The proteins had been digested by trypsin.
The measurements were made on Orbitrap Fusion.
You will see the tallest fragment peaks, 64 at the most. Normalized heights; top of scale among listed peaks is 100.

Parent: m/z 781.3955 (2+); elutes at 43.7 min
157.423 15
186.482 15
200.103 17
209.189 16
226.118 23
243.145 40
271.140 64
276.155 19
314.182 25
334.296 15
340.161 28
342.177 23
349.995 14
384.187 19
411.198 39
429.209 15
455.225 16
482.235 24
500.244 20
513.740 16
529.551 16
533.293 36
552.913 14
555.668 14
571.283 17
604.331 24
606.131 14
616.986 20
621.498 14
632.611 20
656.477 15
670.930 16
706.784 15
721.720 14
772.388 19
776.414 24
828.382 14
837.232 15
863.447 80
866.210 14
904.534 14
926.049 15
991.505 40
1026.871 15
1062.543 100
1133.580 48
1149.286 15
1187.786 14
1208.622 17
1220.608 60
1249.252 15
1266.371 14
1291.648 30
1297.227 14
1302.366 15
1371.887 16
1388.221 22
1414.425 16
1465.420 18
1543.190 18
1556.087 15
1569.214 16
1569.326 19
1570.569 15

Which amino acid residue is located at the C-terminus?
The residue is lysine (K).

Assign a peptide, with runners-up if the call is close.
AGAAASAAQSTAASAVEK
Confidence: 0.99

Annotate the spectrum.
200.103 b3+ | 243.145 a4+ | 271.140 b4+ | 276.155 y2+ | 314.182 a5+ | 342.177 b5+ | 411.198 b6-H2O+ | 429.209 b6+ | 482.235 b7-H2O+ | 500.244 b7+ | 533.293 y5+ | 571.283 b8+ | 604.331 y6+ | 772.388 prec-H2O++ | 776.414 y8+ | 863.447 y9+ | 991.505 y10+ | 1062.543 y11+ | 1133.580 y12+ | 1220.608 y13+ | 1291.648 y14+

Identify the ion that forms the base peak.
At m/z 1062.543 the ion is y11+, which denotes the last 11 residues (AQSTAASAVEK), charge 1+.

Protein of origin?
SMP-LTD domain-containing protein (CHLRE_01g044600v5, A0A2K3E7M7), residues 58 to 75.

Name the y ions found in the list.
y2, y5, y6, y8, y9, y10, y11, y12, y13 and y14.